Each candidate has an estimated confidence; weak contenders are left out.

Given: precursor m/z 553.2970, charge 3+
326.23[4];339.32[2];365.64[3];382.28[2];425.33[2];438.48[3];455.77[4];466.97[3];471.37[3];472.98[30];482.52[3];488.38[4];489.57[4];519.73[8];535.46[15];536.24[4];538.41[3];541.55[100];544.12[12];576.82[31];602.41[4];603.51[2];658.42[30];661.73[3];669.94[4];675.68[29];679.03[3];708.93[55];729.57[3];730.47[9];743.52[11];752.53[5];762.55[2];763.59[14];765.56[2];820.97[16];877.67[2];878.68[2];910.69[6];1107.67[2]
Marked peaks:
y11^2: 708.93
y9^2: 576.82
y10^2: 658.42
y11^3: 472.98
y6: 763.59
b12-H2O^2: 743.52
b6-H2O: 730.47
y8^2: 519.73
y7: 910.69
b12^2: 752.53
b5-H2O: 602.41
y7^2: 455.77
b4-H2O: 488.38
b3-NH3: 326.23
b6-H2O^2: 365.64
y6^2: 382.28
y12^2: 765.56
Leading candidate: QLTYNQFTEK(+8)LEK(+8)
Estimated probability: 99%
Alternatives: none in contention
Modified residues: a heavy SILAC label on K10 and a heavy SILAC label on K13
Formula: C62[13C]12H116N14[15N]4O24
Intensity explained: 50%
Bonds covered: 8 of 12
Taxon: Staphylococcus aureus
Precursor neutral mass: 1656.869 Da
Order not shown by the fragments: T8-E12

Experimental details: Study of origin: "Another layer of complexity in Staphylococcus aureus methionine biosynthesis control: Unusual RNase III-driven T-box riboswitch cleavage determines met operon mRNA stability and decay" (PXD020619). Sample: Staphylococcus aureus subsp. aureus str. Newman. The digestion used trypsin. Fragment tolerance: 0.5 m/z.